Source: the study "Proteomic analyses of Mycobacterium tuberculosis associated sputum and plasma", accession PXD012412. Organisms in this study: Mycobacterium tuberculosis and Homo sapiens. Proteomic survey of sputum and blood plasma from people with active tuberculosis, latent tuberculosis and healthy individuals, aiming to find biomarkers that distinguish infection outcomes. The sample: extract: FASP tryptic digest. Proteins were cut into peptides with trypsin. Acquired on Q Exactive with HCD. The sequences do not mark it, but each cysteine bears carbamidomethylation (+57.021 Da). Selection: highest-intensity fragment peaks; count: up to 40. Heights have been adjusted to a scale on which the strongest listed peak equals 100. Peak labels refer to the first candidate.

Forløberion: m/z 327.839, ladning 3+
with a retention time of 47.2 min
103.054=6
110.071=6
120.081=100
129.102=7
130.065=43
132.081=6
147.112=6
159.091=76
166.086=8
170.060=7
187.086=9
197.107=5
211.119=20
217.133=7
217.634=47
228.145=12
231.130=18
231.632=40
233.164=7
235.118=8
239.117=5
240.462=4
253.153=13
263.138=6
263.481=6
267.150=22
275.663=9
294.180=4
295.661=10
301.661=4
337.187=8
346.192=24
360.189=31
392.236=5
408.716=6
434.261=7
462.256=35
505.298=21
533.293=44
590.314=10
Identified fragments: 166.086 (y1); 263.138 (y2); 228.145 (b2); 462.256 (b4); 231.632 (b4(2+)); 533.293 (b5); 267.150 (b5(2+)); 360.189 (b6(2+)); 408.716 (b7(2+)); 211.119 (b2-17); 434.261 (a4); 505.298 (a5); 235.118 (int PH); 110.071 (imm(H)); 120.081 (imm(F)); 159.091 (imm(W))
Leading candidate: ARPHAWPF (confidence 98%)
Elemental formula: C48H64N14O9 | Monoisotopic mass: 980.4981 Da | Bonds covered: 5 of 7 | Protein match: Neutrophil elastase (ELANE, P08246) | Organism: Homo sapiens